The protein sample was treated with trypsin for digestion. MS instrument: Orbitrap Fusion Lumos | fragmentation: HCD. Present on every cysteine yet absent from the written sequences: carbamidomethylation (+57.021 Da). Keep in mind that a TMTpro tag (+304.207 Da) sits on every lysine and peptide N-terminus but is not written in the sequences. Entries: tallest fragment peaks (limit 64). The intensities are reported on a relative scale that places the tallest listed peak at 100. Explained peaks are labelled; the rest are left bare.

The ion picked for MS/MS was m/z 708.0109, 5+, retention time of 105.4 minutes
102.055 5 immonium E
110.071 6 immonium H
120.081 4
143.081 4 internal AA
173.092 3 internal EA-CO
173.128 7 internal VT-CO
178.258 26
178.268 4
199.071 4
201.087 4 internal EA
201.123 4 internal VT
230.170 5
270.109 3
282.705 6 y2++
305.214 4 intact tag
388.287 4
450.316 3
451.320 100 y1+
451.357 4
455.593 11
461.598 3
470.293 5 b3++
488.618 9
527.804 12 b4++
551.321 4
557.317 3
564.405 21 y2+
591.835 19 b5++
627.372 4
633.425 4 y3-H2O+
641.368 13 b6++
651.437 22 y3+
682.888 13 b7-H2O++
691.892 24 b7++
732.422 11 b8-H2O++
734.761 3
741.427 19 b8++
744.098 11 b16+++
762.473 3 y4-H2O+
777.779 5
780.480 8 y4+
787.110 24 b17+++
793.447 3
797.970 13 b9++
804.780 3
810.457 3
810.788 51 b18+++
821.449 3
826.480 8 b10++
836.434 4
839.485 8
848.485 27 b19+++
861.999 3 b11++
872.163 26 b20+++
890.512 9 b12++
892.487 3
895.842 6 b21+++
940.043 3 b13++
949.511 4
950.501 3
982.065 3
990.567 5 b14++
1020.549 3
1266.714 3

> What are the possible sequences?
1) SKDDQVTVIGAGVTLHEALAAAESLK (confidence 0.99)

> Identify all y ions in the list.
y1, y2, y3 and y4.